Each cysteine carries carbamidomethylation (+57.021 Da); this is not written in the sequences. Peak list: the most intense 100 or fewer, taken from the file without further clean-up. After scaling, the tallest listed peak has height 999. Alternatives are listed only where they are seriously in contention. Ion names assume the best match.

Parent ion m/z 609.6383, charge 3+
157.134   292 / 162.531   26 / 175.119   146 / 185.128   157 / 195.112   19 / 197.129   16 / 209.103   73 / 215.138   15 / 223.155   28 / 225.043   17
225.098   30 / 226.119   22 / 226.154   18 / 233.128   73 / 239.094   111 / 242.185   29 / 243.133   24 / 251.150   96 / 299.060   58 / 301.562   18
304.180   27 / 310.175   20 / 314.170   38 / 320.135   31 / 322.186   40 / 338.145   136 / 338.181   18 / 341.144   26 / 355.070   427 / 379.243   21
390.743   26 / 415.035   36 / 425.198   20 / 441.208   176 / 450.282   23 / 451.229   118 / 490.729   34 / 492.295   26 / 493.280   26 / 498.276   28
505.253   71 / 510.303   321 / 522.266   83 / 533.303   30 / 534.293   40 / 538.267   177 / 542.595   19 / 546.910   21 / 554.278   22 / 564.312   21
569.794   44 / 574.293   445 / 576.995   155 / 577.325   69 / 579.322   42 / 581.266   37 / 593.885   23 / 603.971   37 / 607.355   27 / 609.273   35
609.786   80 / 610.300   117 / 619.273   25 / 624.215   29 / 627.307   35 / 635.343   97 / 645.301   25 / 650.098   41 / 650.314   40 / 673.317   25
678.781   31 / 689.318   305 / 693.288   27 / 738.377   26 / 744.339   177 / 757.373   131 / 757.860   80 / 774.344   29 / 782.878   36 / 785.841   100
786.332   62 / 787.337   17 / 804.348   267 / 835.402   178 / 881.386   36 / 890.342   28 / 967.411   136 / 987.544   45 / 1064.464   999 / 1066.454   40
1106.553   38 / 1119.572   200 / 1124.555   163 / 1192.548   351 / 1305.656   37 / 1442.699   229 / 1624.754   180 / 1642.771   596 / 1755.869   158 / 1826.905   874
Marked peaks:
175.119	y(1)
574.293	y(5)
689.318	y(6)
804.348	y(7)
967.411	y(8)
1064.464	y(9)
1192.548	y(10)
1305.656	y(11)
1442.699	y(12)
757.373	y(13)^2
505.253	y(13)^3
1642.771	y(14)
1755.869	y(15)
185.128	b(2)
314.170	b(3)
522.266	b(5)
635.343	b(6)
569.794	b(10)^2
627.307	b(11)^2
786.332	y(7)-18
1624.754	y(14)-18
157.134	a(2)
607.355	a(6)
1826.905	parent
209.103	int. AH
215.138	int. LE-28
223.155	int. HL-28
226.154	int. KP
242.185	int. LK
243.133	int. LE
251.150	int. HL
320.135	int. EAH-18
322.186	int. AHL
338.145	int. EAH
379.243	int. HLK
450.282	int. AHLK
451.229	int. LEAH
787.337	y(7)-18 13C
Peptide call: ALEAHLKPYDDGVQDR, near certain
Formula: C79H123N23O27
Intensity explained: 62%
Bonds covered: 12 of 15
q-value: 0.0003

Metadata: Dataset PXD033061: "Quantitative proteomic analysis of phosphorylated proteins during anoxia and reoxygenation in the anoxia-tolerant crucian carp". In terms of species, the sample is from Carassius carassius. Digest: trypsin. The peptides were measured on Q Exactive.